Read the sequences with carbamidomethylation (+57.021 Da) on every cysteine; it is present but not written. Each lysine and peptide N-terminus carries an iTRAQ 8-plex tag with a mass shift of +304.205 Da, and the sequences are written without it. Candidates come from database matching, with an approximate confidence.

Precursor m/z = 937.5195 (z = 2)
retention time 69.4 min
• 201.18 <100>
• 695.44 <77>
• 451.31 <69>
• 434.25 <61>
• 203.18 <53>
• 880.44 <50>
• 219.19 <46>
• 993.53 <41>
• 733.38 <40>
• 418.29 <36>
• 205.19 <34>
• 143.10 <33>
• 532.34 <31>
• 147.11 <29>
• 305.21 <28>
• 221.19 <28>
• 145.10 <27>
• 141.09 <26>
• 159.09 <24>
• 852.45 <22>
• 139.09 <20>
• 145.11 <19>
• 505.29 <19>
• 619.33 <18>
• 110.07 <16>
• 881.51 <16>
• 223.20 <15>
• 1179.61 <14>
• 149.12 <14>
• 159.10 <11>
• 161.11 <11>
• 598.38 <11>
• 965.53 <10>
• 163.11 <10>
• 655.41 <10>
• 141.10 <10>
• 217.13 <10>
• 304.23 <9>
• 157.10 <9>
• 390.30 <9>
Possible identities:
- EANNFLWPFK, very strong, 99%
Modifications: only the fixed ones
Theoretical neutral mass: 1873.0348 Da
Mass error: -5.5 ppm
Explained intensity: 45%
Bond coverage: 9 of 9
Protein: Large ribosomal subunit protein uL30 (RPL7, P18124)
Species: Homo sapiens
Peaks accounted for:
- 695.44: y3
- 451.31: y1
- 434.25: b1
- 880.44: b5
- 993.53: b6
- 733.38: b4
- 305.21: whole tag
- 159.09: W immonium
- 852.45: a5
- 505.29: b2
- 619.33: b3
- 881.51: y4
- 1179.61: b7
- 598.38: y2
- 965.53: a6

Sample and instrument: In terms of species, the sample is from Homo sapiens. Proteins were digested with trypsin. MS used: Q Exactive.